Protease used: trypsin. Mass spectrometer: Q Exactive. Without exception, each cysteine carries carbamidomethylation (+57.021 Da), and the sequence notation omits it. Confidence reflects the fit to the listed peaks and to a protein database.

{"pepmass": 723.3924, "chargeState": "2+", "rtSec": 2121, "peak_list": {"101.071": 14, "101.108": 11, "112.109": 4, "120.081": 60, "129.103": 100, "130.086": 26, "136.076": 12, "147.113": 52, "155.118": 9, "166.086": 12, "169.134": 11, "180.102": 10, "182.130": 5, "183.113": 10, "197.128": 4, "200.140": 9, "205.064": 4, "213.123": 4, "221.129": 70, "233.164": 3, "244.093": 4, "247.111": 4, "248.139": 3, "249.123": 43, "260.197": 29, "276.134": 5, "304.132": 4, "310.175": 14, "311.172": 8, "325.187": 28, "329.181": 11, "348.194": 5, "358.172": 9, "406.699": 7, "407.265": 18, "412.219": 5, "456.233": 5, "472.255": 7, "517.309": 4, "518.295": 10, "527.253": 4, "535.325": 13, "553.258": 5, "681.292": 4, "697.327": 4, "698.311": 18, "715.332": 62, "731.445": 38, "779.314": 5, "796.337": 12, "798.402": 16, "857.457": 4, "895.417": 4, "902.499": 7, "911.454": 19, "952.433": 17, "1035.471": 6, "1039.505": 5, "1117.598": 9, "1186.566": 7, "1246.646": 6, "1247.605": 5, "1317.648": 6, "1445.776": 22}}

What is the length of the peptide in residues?
Peptide length = 13 residues.

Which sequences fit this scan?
{"KAETNGNPVQFLK": "99%"}

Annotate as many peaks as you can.
129.103 y_1-18
715.332 b_7
120.081 imm. F
147.113 y_1
731.445 y_6
260.197 y_2
325.187 int(PVQ)
130.086 y_1-17
1445.776 p
911.454 b_9
698.311 b_7-17
407.265 y_3
101.071 imm. Q
535.325 y_4
101.108 a_1
169.134 int(PV-28)
329.181 b_3
183.113 b_2-17
518.295 y_4-17
1117.598 y_10
358.172 b_7^2
200.140 b_2
311.172 b_3-18
472.255 int(PVQF)
406.699 b_8^2
902.499 y_8
1246.646 y_11
1039.505 b_10
182.130 b_2-18
276.134 int(QF)
412.219 b_4-18
456.233 b_9^2
697.327 b_7-18
517.309 y_4-18
197.128 int(PV)
527.253 b_5-17
248.139 int(QF-28)
Probably mixed in: TFVM(ox)GVNENEYK (2+, m/z 723.83): b_2 249.123, y_2 310.175, b_3 348.194, y_4 553.258, y_7 895.417, y_8 952.433